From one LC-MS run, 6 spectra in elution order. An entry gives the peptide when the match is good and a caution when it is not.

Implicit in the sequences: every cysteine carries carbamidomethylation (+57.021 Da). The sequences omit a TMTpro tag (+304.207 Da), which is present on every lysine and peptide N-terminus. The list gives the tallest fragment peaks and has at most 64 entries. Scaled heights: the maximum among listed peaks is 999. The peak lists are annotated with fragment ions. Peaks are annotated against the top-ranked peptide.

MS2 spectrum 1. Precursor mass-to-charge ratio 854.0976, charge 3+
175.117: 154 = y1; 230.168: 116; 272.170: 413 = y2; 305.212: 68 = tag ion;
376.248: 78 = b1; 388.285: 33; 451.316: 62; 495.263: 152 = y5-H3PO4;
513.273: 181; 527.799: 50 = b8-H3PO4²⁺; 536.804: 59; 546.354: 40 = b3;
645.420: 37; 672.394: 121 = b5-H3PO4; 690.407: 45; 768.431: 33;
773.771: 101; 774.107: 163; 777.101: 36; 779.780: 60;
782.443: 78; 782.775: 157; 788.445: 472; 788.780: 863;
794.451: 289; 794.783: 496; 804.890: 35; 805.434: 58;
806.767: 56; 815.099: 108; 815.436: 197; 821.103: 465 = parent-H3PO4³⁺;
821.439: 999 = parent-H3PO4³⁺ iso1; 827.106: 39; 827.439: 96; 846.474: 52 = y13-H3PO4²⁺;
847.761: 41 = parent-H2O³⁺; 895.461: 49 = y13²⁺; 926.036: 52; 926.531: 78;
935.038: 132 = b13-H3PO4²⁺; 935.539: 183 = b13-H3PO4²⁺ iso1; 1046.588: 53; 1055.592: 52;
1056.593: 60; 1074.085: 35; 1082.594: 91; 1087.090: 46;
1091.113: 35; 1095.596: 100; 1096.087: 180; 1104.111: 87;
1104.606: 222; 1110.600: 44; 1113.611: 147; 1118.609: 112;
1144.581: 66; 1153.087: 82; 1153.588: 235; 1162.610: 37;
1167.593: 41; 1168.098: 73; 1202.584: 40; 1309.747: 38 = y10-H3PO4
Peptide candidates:
1) AGLGS[Phospho]PERPPKTSPGS[Phospho]PR with an M+1 precursor: 0.50
2) AGLGS[Phospho]PERPPKTS[Phospho]PGSPR with an M+1 precursor: 0.30
3) other: 0.20
These differ only in where the modification sits.
Neutral mass: 2559.271 Da (M+1 peak)

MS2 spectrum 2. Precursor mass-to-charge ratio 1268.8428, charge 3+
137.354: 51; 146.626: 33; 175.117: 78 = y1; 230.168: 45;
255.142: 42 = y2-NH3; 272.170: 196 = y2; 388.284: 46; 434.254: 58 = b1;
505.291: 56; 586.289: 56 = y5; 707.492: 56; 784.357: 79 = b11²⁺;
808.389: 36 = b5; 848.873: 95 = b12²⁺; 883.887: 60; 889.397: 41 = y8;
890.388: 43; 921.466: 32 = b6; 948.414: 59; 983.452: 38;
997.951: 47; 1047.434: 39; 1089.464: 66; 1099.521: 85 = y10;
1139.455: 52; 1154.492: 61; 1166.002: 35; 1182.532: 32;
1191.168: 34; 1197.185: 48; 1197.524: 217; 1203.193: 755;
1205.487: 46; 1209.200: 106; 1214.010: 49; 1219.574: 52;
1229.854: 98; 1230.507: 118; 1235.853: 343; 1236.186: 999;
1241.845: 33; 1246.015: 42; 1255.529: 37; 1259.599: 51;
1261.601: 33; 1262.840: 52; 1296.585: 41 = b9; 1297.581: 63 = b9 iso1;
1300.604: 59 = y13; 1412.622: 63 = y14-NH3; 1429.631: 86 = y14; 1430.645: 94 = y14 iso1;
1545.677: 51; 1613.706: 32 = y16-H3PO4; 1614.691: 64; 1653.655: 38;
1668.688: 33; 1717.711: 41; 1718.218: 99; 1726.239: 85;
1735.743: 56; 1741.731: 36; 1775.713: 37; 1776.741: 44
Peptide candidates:
1) ESESALMEDRDES[Phospho]EVS[Phospho]DEGGSPISSEGQEPR with an M+2 precursor: 0.85
2) other: 0.15
Modified residues: phosphorylation on S13 and phosphorylation on S16
Taxon: Homo sapiens
Neutral mass: 3803.507 Da (M+2 peak)

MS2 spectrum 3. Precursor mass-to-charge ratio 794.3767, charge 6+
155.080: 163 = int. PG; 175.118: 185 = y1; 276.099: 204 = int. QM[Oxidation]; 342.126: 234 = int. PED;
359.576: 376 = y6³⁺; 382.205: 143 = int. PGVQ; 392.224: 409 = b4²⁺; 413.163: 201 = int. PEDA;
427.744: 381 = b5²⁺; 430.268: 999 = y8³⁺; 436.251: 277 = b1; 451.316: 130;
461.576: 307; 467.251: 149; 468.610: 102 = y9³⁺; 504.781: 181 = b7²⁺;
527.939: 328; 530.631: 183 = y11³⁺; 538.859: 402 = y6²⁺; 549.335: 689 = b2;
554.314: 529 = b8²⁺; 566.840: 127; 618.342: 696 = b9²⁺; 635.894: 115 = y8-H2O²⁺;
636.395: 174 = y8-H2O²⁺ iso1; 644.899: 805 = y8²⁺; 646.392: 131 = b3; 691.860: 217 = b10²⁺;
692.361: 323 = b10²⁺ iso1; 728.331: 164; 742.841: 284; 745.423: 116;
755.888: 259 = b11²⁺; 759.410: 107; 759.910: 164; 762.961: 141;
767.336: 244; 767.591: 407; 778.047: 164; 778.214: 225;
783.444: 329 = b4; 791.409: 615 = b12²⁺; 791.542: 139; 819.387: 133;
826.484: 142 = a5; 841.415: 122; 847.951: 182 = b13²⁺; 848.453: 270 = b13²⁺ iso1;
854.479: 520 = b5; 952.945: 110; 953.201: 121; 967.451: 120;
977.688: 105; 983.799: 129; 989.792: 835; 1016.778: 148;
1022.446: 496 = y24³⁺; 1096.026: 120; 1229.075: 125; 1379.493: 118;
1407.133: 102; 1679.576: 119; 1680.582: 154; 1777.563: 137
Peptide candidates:
1) MLPHAPGVQM[Oxidation]QAIPEDAVHEDS[Phospho]GDEDGEDPDKRISIR with an M+2 precursor: 0.90
Modified residues: oxidation on M10 and phosphorylation on S22
Neutral mass: 4760.217 Da (M+2 peak)

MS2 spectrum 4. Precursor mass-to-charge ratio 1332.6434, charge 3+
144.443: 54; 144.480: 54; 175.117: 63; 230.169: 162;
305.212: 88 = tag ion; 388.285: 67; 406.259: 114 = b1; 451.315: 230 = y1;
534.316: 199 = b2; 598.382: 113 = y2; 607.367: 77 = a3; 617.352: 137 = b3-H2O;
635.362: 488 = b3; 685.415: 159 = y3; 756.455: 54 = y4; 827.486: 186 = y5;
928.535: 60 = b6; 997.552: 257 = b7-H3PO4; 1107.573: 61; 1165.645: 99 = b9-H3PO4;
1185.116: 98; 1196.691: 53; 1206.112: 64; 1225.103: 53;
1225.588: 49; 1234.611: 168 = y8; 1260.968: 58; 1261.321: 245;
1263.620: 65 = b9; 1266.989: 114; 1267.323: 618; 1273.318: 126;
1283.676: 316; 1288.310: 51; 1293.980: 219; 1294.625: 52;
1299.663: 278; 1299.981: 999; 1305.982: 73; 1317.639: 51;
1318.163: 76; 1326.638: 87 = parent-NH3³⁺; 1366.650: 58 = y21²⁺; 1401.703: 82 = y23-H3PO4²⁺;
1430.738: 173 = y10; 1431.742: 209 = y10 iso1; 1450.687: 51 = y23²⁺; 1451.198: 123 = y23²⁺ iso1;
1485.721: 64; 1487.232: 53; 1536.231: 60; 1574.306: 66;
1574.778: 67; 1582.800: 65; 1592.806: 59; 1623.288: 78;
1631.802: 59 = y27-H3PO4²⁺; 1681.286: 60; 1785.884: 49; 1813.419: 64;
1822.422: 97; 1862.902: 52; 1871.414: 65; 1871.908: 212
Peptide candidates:
1) TQTPPVS[Phospho]PAPQPTEERLPSS[Phospho]PVYEDAASFK with an M+1 precursor: 0.75
2) TQTPPVS[Phospho]PAPQPTEERLPS[Phospho]SPVYEDAASFK with an M+1 precursor: 0.10
3) TQTPPVS[Phospho]PAPQPT[Phospho]EERLPSSPVYEDAASFK with an M+1 precursor: 0.05
These differ only in where the modification sits.
Taxon: Homo sapiens
Neutral mass: 3994.908 Da (M+1 peak)

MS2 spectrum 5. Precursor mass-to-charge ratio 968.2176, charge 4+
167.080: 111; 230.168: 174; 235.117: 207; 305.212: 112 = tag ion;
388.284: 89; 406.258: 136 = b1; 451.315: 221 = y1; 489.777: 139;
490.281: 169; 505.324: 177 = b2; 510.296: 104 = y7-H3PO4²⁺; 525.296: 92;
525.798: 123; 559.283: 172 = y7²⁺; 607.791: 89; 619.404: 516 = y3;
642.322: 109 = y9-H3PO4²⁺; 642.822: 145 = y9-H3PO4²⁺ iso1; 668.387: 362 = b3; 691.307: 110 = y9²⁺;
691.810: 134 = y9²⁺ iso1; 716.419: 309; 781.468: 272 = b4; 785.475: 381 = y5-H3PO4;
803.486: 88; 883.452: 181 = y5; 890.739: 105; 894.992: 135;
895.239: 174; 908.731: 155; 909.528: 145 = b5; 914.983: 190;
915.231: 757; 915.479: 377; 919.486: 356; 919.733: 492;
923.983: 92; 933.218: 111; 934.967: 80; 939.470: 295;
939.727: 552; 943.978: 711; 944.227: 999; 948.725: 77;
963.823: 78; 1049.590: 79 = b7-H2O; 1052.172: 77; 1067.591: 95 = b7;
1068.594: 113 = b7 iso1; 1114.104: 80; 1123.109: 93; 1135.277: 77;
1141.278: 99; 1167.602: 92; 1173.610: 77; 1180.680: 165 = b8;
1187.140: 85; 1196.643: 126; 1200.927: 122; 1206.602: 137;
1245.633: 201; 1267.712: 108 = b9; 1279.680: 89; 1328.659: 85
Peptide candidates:
1) TVYLQSALSSS[Phospho]TSAEKFPS[Phospho]PHPS[Phospho]PAK: 0.25
2) TVYLQSALSSSTS[Phospho]AEKFPS[Phospho]PHPS[Phospho]PAK: 0.25
3) TVYLQSALSS[Phospho]STSAEKFPS[Phospho]PHPS[Phospho]PAK: 0.20
4) TVYLQSALSSST[Phospho]SAEKFPS[Phospho]PHPS[Phospho]PAK: 0.10
5) other: 0.20
These differ only in where the modification sits.
Taxon: Homo sapiens
Neutral mass: 3868.841 Da

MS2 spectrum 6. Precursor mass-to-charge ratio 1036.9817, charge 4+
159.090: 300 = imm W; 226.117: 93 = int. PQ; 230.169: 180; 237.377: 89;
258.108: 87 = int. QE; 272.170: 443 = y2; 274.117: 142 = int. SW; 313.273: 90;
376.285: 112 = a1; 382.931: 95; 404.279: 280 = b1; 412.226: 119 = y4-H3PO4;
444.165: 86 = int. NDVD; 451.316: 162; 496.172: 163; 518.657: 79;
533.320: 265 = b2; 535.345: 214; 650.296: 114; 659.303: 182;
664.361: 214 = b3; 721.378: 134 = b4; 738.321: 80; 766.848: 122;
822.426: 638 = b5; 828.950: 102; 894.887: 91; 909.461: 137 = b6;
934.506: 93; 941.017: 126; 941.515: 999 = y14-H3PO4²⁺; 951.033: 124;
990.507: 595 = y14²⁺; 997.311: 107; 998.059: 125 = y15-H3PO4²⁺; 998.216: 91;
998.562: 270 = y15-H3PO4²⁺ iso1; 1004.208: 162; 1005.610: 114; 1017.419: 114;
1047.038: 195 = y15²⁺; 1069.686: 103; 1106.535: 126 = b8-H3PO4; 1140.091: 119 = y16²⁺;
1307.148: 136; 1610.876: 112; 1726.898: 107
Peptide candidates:
1) VEMGTSS[Phospho]QNDVDMSWIPQETLNQINKAS[Phospho]PR with an M+1 precursor: 0.50
2) VEMGTSSQNDVDMS[Phospho]WIPQETLNQINKAS[Phospho]PR with an M+1 precursor: 0.35
3) other: 0.15
These differ only in where the modification sits.
Neutral mass: 4143.898 Da (M+1 peak)

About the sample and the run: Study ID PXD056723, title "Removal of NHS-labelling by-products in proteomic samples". Species listed for the study: Homo sapiens and Bos taurus. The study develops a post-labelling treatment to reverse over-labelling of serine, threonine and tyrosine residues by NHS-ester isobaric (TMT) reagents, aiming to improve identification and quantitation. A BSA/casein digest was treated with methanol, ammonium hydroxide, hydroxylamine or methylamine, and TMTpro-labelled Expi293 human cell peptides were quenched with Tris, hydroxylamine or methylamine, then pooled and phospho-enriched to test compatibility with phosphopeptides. Conditions of this sample: strain: Expi293; material: cell line tryptic peptides; treatment: pooled quench conditions; extract: phosphopeptide enriched (Zr IMAC); pooled channels: Tris, hydroxylamine, methylamine quench. Proteins were cut into peptides with trypsin. Recorded with HCD fragmentation (instrument: Orbitrap Ascend).